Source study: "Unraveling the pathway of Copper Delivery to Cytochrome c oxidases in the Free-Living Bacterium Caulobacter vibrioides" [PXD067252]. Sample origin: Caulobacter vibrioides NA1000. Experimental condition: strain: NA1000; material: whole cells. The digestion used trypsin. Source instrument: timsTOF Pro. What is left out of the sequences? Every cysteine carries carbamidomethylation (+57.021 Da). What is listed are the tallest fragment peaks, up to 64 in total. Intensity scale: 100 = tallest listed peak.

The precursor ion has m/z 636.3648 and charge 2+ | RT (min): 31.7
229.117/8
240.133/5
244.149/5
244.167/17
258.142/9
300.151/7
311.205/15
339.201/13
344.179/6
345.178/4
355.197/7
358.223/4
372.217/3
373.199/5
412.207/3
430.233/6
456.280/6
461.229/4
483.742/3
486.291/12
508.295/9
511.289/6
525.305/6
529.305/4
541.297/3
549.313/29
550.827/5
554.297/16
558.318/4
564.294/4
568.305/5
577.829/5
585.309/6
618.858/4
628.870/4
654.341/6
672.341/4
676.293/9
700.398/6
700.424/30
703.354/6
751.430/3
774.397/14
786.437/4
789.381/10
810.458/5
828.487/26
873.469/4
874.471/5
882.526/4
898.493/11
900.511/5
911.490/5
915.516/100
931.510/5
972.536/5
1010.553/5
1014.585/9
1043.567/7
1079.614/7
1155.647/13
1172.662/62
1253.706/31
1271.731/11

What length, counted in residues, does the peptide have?
Length: 12 residues.

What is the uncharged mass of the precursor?
Evaluating 2 × (m/z − 1.00728) gives 1270.715 Da.

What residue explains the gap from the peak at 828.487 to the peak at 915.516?
The observed gap, 87.029, agrees with the residue mass of serine (S), 87.032.

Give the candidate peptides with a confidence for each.
VGTVSQITLEPK, high

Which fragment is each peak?
y2 (244.167), y4 (486.291), y6 (700.424), y7 (828.487), y8 (915.516), y9 (1014.585), y10++ (558.318), y11 (1172.662), b3 (258.142), b8 (786.437), y3-H2O (355.197), y7-H2O (810.458), y8-NH3 (898.493), y10-H2O++ (549.313), y11-NH3 (1155.647), y11-H2O++ (577.829), b3-H2O (240.133), b4-H2O (339.201), b6-H2O (554.297), b10-H2O (1010.553), prec (1271.731), int TLE (344.179), int GTVS (345.178), int SQIT (430.233), int QITL (456.280)

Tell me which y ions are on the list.
y2, y4, y6, y7, y8, y9, y10 and y11.